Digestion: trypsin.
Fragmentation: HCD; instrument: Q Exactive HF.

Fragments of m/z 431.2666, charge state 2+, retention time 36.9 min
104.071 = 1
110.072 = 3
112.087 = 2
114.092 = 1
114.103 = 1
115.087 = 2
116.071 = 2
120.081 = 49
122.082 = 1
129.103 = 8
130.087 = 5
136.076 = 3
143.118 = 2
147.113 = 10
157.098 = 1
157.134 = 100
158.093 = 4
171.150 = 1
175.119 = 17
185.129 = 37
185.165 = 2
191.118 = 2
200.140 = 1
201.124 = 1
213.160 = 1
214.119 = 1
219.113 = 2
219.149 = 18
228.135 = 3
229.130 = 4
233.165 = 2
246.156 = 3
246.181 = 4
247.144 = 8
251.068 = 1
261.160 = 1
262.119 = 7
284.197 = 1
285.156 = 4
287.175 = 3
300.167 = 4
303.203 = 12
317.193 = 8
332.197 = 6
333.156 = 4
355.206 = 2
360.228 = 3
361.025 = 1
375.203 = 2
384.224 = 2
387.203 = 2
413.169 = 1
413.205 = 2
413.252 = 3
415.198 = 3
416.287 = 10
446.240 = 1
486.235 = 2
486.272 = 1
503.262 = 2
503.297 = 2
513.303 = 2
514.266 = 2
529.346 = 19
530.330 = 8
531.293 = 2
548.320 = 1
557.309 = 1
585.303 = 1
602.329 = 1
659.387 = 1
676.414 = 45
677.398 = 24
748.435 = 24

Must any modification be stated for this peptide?
No, there is none to report.

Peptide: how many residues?
Residue count: 8.

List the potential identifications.
1. LAFNLGVK (99%)

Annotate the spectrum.
120.081: immonium F, 129.103: y1-H2O, 130.087: y1-NH3, 147.113: y1, 157.098: int. GV, 157.134: a2, 185.129: b2, 191.118: int. AF-CO, 200.140: int. NL-CO, 219.113: int. AF, 228.135: int. NL, 246.181: y2, 262.119: int. FN, 285.156: int. NLG, 303.203: y3, 332.197: b3, 333.156: int. AFN, 375.203: int. FNL, 384.224: int. NLGV, 416.287: y4, 446.240: b4, 513.303: y5-NH3, 530.330: y5, 677.398: y6, 748.435: y7

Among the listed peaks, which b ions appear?
b2, b3 and b4.

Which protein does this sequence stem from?
Glucan 1,3-beta-glucosidase (BGL2, P15703, Saccharomyces cerevisiae), residues 27 to 34.